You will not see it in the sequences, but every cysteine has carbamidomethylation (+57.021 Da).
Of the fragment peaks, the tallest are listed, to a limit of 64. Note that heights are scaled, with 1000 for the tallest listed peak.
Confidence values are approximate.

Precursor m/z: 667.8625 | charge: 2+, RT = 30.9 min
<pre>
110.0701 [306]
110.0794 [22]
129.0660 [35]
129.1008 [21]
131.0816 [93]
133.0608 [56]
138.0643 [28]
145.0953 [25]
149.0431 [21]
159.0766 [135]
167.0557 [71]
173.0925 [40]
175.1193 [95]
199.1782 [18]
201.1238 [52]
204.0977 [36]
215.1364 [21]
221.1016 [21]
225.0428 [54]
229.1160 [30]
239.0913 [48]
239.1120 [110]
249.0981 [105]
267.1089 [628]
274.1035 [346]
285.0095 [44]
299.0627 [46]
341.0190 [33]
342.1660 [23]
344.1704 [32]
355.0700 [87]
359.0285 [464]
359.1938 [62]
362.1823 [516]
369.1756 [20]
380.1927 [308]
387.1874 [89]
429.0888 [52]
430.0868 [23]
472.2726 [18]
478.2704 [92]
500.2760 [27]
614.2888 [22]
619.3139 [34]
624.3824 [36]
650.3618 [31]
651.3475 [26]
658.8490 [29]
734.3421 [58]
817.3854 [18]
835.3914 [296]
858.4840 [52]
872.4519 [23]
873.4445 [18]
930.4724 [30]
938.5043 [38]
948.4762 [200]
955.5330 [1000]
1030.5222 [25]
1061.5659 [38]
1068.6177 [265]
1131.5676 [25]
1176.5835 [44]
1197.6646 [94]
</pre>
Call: HEIPGGQLTNLR
Confidence: high
Runners-up: none close
PTMs: none
Molecular formula: C57H95N19O18
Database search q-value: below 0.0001
Protein match: Pyruvate carboxylase (FRAAL0680, Q0RSV0)
Location: 867-878
Species: Frankia alni
Order not fixed by the main ion series: G5-L11
Peaks accounted for:
955.5330 y9
267.1089 b2
362.1823 b3-H2O
380.1927 b3
110.0701 H immonium
1068.6177 y10
239.1120 a2
249.0981 b2-H2O
175.1193 y1
1197.6646 y11
478.2704 y9(2+)
858.4840 y8
938.5043 y9-NH3
Looks chimeric with: SADLLTDRGTTAGG [z=2] - y2 133.0608, b2 159.0766, y3 204.0977, b3 274.1035, b4 387.1874, b5 500.2760, y7 619.3139, y8 734.3421, y9 835.3914, b8 872.4519, y10 948.4762, b10 1030.5222, y11 1061.5659, b11 1131.5676, y12 1176.5835

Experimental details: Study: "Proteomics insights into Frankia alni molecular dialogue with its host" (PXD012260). Species of origin: Frankia alni ACN14a. Recorded for this sample: strain: ACN14a. The proteins had been digested by trypsin. The data come from Q Exactive.